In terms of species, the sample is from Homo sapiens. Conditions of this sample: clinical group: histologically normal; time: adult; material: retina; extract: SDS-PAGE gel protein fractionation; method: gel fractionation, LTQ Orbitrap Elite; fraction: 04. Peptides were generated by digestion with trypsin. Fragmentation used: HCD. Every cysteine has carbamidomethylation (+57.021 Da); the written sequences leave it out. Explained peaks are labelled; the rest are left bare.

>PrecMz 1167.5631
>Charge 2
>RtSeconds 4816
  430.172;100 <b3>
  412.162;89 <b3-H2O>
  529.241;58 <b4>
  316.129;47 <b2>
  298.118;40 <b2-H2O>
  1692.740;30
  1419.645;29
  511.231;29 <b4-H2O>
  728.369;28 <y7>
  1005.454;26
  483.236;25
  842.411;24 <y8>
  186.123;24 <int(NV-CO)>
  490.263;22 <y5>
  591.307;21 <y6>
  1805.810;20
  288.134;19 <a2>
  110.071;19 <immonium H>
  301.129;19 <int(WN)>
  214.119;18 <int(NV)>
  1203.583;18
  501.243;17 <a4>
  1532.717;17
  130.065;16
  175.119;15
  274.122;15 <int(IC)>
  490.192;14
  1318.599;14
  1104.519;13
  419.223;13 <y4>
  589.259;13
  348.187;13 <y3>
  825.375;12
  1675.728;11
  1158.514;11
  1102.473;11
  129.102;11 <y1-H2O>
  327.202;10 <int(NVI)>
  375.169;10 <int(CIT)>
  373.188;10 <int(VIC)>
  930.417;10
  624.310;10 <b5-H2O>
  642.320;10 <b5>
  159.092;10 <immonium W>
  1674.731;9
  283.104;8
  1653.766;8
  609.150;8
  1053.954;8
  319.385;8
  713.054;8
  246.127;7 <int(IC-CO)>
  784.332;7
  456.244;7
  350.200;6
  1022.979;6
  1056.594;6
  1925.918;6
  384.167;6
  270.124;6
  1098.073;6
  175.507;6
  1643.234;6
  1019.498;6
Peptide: EWNVICITDVVYNHTAANSK [very high]
Chemical formula: C102H156N28O33S; Monoisotopic mass: 2333.1110 Da; Backbone bonds with an ion: 10 of 19; Protein: Glycogen debranching enzyme (AGL, P35573); Species: Homo sapiens